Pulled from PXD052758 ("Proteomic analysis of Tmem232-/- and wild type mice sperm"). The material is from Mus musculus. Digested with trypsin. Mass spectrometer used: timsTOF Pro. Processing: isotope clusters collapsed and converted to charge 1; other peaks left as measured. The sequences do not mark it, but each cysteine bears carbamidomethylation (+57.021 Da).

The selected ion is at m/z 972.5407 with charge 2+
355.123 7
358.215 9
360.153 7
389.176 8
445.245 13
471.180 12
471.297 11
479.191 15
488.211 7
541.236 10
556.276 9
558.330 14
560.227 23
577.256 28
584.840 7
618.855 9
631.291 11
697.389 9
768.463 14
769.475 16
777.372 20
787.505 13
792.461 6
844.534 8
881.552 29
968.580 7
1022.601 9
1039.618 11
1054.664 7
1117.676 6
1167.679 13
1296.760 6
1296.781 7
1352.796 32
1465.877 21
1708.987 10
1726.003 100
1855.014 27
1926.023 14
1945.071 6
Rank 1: SMPYLGPSGPLGPGLIFLK
Confidence in the match: probable
Modifications: none; Mass error: +4.0 ppm; Explained intensity: 37%; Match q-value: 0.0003; Neutral mass: 1943.067 Da; Order taken from the database: S1-M2, P3-Y4, G6-G9, P10-L11, P13-K19
Fragment ions: 787.505 [y7], 844.534 [y8], 1054.664 [y10], 1352.796 [y14], 1465.877 [y15], 1726.003 [y17], 479.191 [b4], 1708.987 [y17-NH3], 631.291 [b6-H2O]